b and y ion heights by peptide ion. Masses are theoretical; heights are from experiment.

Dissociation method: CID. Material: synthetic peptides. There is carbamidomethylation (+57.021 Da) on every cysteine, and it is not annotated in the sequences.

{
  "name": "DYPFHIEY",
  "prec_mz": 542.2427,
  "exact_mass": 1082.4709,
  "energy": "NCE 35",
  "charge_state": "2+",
  "msms": {"805.388": [100, "y(6)"], "403.198": [52, "y(6)++"], "902.404": [29, "b(7)"], "279.098": [24, "b(2)"], "182.081": [9, "y(1)"], "451.706": [3, "b(7)++"], "708.335": [3, "y(5)"], "773.362": [3, "b(6)"], "484.729": [2, "y(7)++"], "660.278": [2, "b(5)"], "561.267": [1, "y(4)"], "424.208": [1, "y(3)"], "376.150": [1, "b(3)"], "311.124": [1, "y(2)"], "523.219": [1, "b(4)"], "281.137": [1, "y(4)++"], "387.184": [1, "b(6)++"], "968.451": [1, "y(7)"], "354.671": [1, "y(5)++"]}
}

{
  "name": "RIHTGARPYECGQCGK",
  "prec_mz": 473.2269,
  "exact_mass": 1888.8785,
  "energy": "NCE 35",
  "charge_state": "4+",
  "msms": {"691.801": [100, "y(12)++"], "549.245": [86, "y(5)"], "407.251": [51, "b(3)"], "709.276": [51, "y(6)"], "742.324": [45, "y(13)++"], "663.290": [43, "y(11)++"], "364.165": [39, "y(3)"], "591.312": [35, "b(10)++"], "394.544": [34, "b(10)+++"], "466.895": [33, "b(12)+++"], "526.791": [33, "b(9)++"], "699.838": [31, "b(12)++"], "509.581": [30, "b(13)+++"], "204.129": [25, "b(3)++"], "204.134": [25, "y(2)"], "461.536": [22, "y(12)+++"], "355.141": [21, "y(6)++"], "763.868": [17, "b(13)++"], "447.888": [14, "b(11)+++"], "254.653": [13, "b(4)++"], "492.223": [10, "y(4)"], "270.192": [9, "b(2)"], "627.771": [8, "y(10)++"], "671.328": [7, "b(11)++"], "562.924": [6, "b(14)+++"], "418.850": [5, "y(10)+++"], "396.733": [5, "b(7)++"], "351.530": [5, "b(9)+++"], "147.113": [4, "y(1)"], "838.318": [4, "y(7)"], "565.320": [3, "b(5)"], "275.126": [3, "y(5)++"], "636.358": [3, "b(6)"], "501.194": [2, "y(8)++"], "283.164": [2, "b(5)++"], "318.682": [2, "b(6)++"], "445.259": [2, "b(8)++"], "182.586": [2, "y(3)++"], "212.791": [2, "b(6)+++"], "1098.434": [1, "y(9)"], "246.615": [1, "y(4)++"], "508.299": [1, "b(4)"], "792.459": [1, "b(7)"], "810.854": [1, "y(14)++"], "297.175": [1, "b(8)+++"], "136.422": [1, "b(3)+++"], "872.394": [1, "b(15)++"], "1001.382": [1, "y(8)"], "170.105": [1, "b(4)+++"], "189.112": [1, "b(5)+++"], "1254.535": [1, "y(10)"], "843.883": [1, "b(14)++"], "867.396": [1, "y(15)++"]}
}

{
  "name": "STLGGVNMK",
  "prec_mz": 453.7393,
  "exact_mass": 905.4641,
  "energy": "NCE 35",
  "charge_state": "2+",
  "msms": {"718.392": [100, "y(7)"], "605.308": [97, "y(6)"], "359.699": [49, "y(7)++"], "189.087": [27, "b(2)"], "548.286": [25, "y(5)"], "392.196": [12, "y(3)"], "416.214": [11, "b(5)"], "410.223": [10, "y(8)++"], "760.366": [6, "b(8)"], "491.265": [6, "y(4)"], "302.171": [6, "b(3)"], "515.282": [4, "b(6)"], "629.325": [4, "b(7)"], "147.113": [3, "y(1)"], "278.153": [3, "y(2)"], "303.157": [2, "y(6)++"], "246.136": [2, "y(4)++"], "819.439": [1, "y(8)"]}
}

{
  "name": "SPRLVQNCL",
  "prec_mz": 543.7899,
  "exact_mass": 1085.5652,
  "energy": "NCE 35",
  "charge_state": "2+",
  "msms": {"478.243": [100, "b(8)++"], "681.404": [83, "b(6)"], "553.346": [78, "b(5)"], "406.175": [42, "y(3)"], "795.447": [39, "b(7)"], "534.234": [34, "y(4)"], "292.133": [26, "y(2)"], "398.227": [22, "b(7)++"], "454.277": [16, "b(4)"], "341.193": [15, "b(3)"], "341.206": [15, "b(6)++"], "746.387": [11, "y(6)"], "500.274": [8, "y(8)++"], "633.302": [8, "y(5)"], "955.478": [5, "b(8)"], "902.488": [2, "y(7)"], "185.092": [1, "b(2)"], "451.747": [1, "y(7)++"], "277.176": [1, "b(5)++"], "999.540": [1, "y(8)"]}
}

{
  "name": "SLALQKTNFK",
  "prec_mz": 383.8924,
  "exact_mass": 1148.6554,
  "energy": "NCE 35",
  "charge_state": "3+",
  "msms": {"475.277": [100, "y(8)++"], "201.123": [8, "b(2)"], "439.758": [5, "y(7)++"], "531.819": [3, "y(9)++"], "371.727": [1, "b(7)++"], "272.160": [1, "b(3)"], "509.272": [1, "y(4)"], "319.187": [1, "y(5)++"], "637.367": [1, "y(5)"], "321.203": [1, "b(6)++"], "765.425": [1, "y(6)"], "502.282": [1, "b(9)++"], "408.224": [1, "y(3)"], "147.113": [1, "y(1)"], "255.140": [1, "y(4)++"], "513.303": [1, "b(5)"], "428.748": [1, "b(8)++"], "294.181": [1, "y(2)"], "641.398": [1, "b(6)"], "856.489": [1, "b(8)"]}
}

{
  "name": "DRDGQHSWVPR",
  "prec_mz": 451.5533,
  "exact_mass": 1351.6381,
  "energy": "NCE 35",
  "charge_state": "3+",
  "msms": {"398.670": [100, "b(7)++"], "644.352": [91, "y(5)"], "557.319": [87, "y(4)"], "355.154": [63, "b(6)++"], "572.242": [49, "b(5)"], "371.240": [38, "y(3)"], "483.749": [36, "y(8)++"], "387.162": [34, "b(3)"], "391.209": [32, "y(6)++"], "272.135": [19, "b(2)"], "272.172": [19, "y(2)"], "541.244": [16, "b(9)++"], "541.262": [16, "y(9)++"], "709.301": [15, "b(6)"], "491.710": [12, "b(8)++"], "322.679": [8, "y(5)++"], "175.119": [6, "y(1)"], "619.313": [4, "y(10)++"], "444.184": [4, "b(4)"], "796.333": [3, "b(7)"], "781.410": [2, "y(6)"], "589.771": [1, "b(10)++"], "186.124": [1, "y(3)++"], "286.625": [1, "b(5)++"], "279.163": [1, "y(4)++"], "455.238": [1, "y(7)++"], "1081.481": [1, "b(9)"], "1081.517": [1, "y(9)"], "194.085": [1, "b(3)++"], "982.413": [1, "b(8)"]}
}

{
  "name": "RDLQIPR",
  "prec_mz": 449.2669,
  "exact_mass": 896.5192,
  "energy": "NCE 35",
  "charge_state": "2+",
  "msms": {"626.362": [100, "b(5)"], "626.398": [100, "y(5)"], "272.135": [43, "b(2)"], "272.172": [43, "y(2)"], "741.425": [28, "y(6)"], "513.278": [24, "b(4)"], "513.314": [24, "y(4)"], "175.119": [15, "y(1)"], "723.415": [12, "b(6)"], "385.219": [10, "b(3)"], "385.256": [10, "y(3)"], "257.143": [1, "b(4)++"], "257.161": [1, "y(4)++"], "313.685": [1, "b(5)++"], "313.703": [1, "y(5)++"], "362.211": [1, "b(6)++"]}
}

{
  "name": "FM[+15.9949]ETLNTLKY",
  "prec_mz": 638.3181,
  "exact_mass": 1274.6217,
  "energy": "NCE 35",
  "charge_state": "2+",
  "msms": {"981.525": [100, "y(8)"], "966.460": [51, "b(8)"], "310.176": [39, "y(2)"], "852.483": [33, "y(7)"], "295.111": [27, "b(2)"], "524.308": [20, "y(4)"], "751.435": [19, "y(6)"], "547.781": [18, "b(9)++"], "424.154": [17, "b(3)"], "752.328": [17, "b(6)"], "853.376": [16, "b(7)"], "525.201": [15, "b(4)"], "564.784": [14, "y(9)++"], "423.260": [12, "y(3)"], "1094.555": [9, "b(9)"], "1128.561": [4, "y(9)"], "491.266": [3, "y(8)++"], "182.081": [1, "y(1)"], "638.285": [1, "b(5)"], "638.351": [1, "y(5)"], "376.221": [1, "y(6)++"]}
}

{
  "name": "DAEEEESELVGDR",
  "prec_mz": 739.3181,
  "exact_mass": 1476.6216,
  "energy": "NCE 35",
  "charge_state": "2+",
  "msms": {"347.167": [100, "y(3)"], "1131.469": [95, "b(10)"], "446.236": [52, "y(4)"], "1032.400": [45, "b(9)"], "1033.480": [42, "y(9)"], "775.394": [40, "y(7)"], "559.320": [35, "y(5)"], "904.437": [32, "y(8)"], "703.242": [23, "b(6)"], "919.316": [20, "b(8)"], "1162.522": [18, "y(10)"], "688.362": [17, "y(6)"], "646.286": [15, "y(11)++"], "574.199": [15, "b(5)"], "790.274": [10, "b(7)"], "1188.490": [10, "b(11)"], "445.157": [8, "b(4)"], "316.114": [7, "b(3)"], "290.146": [7, "y(2)"], "1303.517": [4, "b(12)"], "388.201": [3, "y(7)++"], "1291.565": [2, "y(11)"], "681.805": [1, "y(12)++"], "581.765": [1, "y(10)++"], "517.243": [1, "y(9)++"]}
}

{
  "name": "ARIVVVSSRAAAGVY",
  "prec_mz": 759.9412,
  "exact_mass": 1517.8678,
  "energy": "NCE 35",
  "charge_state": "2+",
  "msms": {"669.404": [100, "b(14)++"], "1291.737": [62, "y(13)"], "980.516": [59, "y(10)"], "619.870": [57, "b(13)++"], "1079.584": [45, "y(11)"], "1178.653": [44, "y(12)"], "881.448": [42, "y(9)"], "638.435": [32, "b(6)"], "484.804": [29, "b(9)++"], "539.366": [21, "b(5)"], "480.245": [21, "y(5)"], "646.372": [20, "y(13)++"], "725.467": [16, "b(7)"], "440.298": [13, "b(4)"], "707.383": [13, "y(7)"], "540.296": [12, "y(11)++"], "441.227": [12, "y(9)++"], "724.423": [12, "y(14)++"], "555.841": [12, "b(11)++"], "591.359": [11, "b(12)++"], "520.322": [11, "b(10)++"], "794.416": [10, "y(8)"], "228.146": [8, "b(2)"], "589.830": [8, "y(12)++"], "968.600": [8, "b(9)"], "341.230": [7, "b(3)"], "409.208": [7, "y(4)"], "551.282": [6, "y(6)"], "490.762": [6, "y(10)++"], "812.499": [5, "b(8)"], "1110.674": [5, "b(11)"], "1039.637": [5, "b(10)"], "1238.733": [5, "b(13)"], "281.150": [4, "y(2)"], "338.171": [3, "y(3)"], "354.195": [2, "y(7)++"], "1337.801": [2, "b(14)"], "1181.711": [1, "b(12)"], "363.237": [1, "b(7)++"]}
}